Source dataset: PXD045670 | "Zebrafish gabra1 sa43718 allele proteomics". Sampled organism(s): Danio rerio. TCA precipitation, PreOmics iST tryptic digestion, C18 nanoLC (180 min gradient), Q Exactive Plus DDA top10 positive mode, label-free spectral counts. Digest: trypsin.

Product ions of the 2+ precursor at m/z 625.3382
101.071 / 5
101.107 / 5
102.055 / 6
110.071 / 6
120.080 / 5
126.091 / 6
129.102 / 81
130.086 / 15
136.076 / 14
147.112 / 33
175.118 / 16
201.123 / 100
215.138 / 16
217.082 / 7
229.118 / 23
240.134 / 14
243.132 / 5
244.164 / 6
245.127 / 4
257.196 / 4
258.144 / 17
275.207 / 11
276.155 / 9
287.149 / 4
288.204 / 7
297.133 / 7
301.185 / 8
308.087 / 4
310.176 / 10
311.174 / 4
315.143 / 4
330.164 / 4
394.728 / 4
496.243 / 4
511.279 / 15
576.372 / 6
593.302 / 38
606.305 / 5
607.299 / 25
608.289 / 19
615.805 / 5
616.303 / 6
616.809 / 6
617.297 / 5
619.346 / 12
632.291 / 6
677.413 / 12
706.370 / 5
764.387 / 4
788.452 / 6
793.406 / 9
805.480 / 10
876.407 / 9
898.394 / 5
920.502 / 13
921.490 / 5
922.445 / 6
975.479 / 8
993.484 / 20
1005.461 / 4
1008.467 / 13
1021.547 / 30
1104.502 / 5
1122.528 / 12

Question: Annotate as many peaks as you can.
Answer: 101.071 [imm Q]; 101.107 [imm K]; 129.102 [y1-H2O]; 130.086 [y1-NH3]; 147.112 [y1]; 201.123 [a2]; 229.118 [b2]; 257.196 [y2-H2O]; 275.207 [y2]; 330.164 [b3]; 394.728 [y7-NH3^2+]; 511.279 [y9^2+]; 576.372 [y5]; 677.413 [y6]; 788.452 [y7-NH3]; 805.480 [y7]; 876.407 [b8]; 920.502 [y8]; 975.479 [b9]; 1021.547 [y9]

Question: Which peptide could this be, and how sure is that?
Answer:
- DITDQTTTVKK	very high
Likely interfering peptide: KEAESSPFVEK (2+, m/z 625.82): 258.144 [b2]; 276.155 [y2]; 619.346 [y5]; 632.291 [b6]; 793.406 [y7]; 922.445 [y8]; 993.484 [y9]; 1122.528 [y10]